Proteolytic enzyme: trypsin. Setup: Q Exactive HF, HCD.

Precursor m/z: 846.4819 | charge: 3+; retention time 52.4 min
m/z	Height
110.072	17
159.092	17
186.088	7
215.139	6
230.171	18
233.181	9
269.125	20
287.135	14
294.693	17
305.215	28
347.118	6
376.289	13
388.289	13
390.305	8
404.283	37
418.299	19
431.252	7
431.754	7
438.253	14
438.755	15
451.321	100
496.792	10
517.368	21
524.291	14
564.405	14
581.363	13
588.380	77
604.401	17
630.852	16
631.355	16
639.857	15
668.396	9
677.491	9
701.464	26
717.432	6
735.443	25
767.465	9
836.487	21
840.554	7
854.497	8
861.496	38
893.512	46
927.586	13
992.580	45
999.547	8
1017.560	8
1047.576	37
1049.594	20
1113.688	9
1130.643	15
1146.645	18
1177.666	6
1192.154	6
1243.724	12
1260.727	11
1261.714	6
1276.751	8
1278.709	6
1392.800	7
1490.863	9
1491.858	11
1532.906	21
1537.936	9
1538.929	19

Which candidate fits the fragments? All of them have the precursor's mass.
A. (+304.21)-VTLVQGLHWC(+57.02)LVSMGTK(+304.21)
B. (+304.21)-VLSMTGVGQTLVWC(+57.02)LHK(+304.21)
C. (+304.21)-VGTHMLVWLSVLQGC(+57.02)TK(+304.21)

B, that is, (+304.21)-VLSMTGVGQTLVWC(+57.02)LHK(+304.21).

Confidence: 99%
Peak assignments:
110.072,imm. H
159.092,imm. W
186.088,int. GQ
215.139,int. TL
269.125,int. GQT-H2O
287.135,int. GQT
294.693,y2++
305.215,intact tag
347.118,int. WC(+57.02)
376.289,a1+
404.283,b1+
431.252,y4++
431.754,y4++ isotope
451.321,y1+
517.368,b2+
524.291,y5++
588.380,y2+
604.401,b3+
701.464,y3+
717.432,b4-H2O+
735.443,b4+
836.487,b5+
861.496,y4+
893.512,b6+
992.580,b7+
1047.576,y5+
1049.594,b8+
1146.645,y6+
1177.666,b9+
1278.709,b10+
1490.863,b12+
1491.858,b12+ isotope